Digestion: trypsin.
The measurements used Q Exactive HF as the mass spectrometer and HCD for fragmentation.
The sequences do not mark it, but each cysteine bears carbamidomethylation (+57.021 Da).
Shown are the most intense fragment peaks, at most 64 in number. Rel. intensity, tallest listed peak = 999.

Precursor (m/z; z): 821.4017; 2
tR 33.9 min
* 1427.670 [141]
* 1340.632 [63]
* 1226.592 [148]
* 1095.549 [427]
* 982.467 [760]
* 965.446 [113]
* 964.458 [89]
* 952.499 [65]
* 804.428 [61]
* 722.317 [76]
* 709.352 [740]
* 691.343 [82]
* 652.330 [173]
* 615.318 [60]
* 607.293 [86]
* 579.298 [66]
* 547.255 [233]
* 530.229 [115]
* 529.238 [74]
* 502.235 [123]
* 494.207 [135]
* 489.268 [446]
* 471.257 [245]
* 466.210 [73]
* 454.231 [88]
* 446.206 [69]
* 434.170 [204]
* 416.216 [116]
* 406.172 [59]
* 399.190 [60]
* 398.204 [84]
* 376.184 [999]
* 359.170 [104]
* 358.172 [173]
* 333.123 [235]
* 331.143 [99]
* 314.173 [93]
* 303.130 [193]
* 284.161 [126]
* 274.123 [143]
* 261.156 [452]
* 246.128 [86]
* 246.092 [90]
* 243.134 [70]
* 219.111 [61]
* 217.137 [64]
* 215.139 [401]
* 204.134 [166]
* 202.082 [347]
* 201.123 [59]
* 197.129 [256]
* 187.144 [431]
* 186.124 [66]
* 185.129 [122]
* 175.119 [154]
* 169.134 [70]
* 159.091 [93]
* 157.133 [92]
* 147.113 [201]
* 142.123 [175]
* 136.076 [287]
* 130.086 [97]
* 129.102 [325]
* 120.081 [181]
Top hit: ITSNMICIGYLN[Deamidated]GGK (99%)
Chemical formula: C70H116N18O23S2 | Calculated monoisotopic mass: 1640.7902 Da | Precursor error: -0.8 ppm | Backbone bonds with an ion: 12 of 14 | Stretches of unproven order: I1-T2, C7-I8
What each peak is:
- 147.113: y1 +K
- 204.134: y2 +G
- 261.156: y3 +G
- 376.184: y4 +N[Deamidated]
- 489.268: y5 +L
- 652.330: y6 +Y
- 709.352: y7 +G
- 982.467: y9 +CI
- 1095.549: y10 +I
- 1226.592: y11 +M
- 1340.632: y12 +N
- 1427.670: y13 +S
- 215.139: b2 +IT
- 416.216: b4 +SN
- 547.255: b5 +M
- 129.102: y1-H2O
- 130.086: y1-NH3
- 186.124: y2-H2O
- 358.172: y4-H2O
- 965.446: y9-NH3
- 197.129: b2-H2O
- 284.161: b3-H2O
- 398.204: b4-H2O
- 399.190: b4-NH3
- 530.229: b5-NH3
- 187.144: a2
- 202.082: internal SN
- 246.092: internal NM
- 246.128: internal IC-CO
- 274.123: internal IC
- 303.130: internal TSN
- 331.143: internal CIG
- 333.123: internal SNM
- 434.170: internal TSNM
- 446.206: internal SNMI
- 494.207: internal CIGY
- 136.076: imm Y